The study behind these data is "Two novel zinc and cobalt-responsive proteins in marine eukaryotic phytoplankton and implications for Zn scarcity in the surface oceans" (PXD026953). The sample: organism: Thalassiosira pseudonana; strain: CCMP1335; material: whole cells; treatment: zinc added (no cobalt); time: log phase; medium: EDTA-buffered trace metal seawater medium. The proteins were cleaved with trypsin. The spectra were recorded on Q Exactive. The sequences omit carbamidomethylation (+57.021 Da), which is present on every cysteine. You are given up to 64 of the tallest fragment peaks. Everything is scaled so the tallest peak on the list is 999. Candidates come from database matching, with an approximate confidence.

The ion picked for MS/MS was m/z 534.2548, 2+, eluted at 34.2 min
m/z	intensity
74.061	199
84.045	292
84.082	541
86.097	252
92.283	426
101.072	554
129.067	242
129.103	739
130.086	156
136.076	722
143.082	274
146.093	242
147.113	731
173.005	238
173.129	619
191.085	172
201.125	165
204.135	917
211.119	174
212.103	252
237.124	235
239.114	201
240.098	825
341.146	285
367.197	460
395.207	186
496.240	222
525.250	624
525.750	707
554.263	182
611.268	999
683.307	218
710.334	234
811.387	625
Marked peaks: y5 (611.268), y2 (204.135), b2-NH3 (240.098), y1-H2O (129.103), y1 (147.113), Imm-Y (136.076), precursor-NH3++ (525.750), y7 (811.387), precursor-H2O++ (525.250), TV-CO internal (173.129), a1 (101.072), Imm-K-NH3 (84.082), y3 (367.197), Imm-E-H2O (84.045), b3-NH3 (341.146), y6 (710.334), y4 (496.240), b6-H2O (683.307), b2-H2O (239.114), Imm-T (74.061), b5-H2O (554.263), TV internal (201.125), y1-NH3 (130.086)
Best match: QQTVDEYGK
Confidence: 0.99
PTMs: none
Formula: C45H70N12O18
Calculated mass: 1066.4931 Da
Explained intensity: 81%
Bonds covered: 7 of 8
Source protein: Phosphoglycerate mutase (PGAM2, B8BZ70)
Observed mass: 1066.495 Da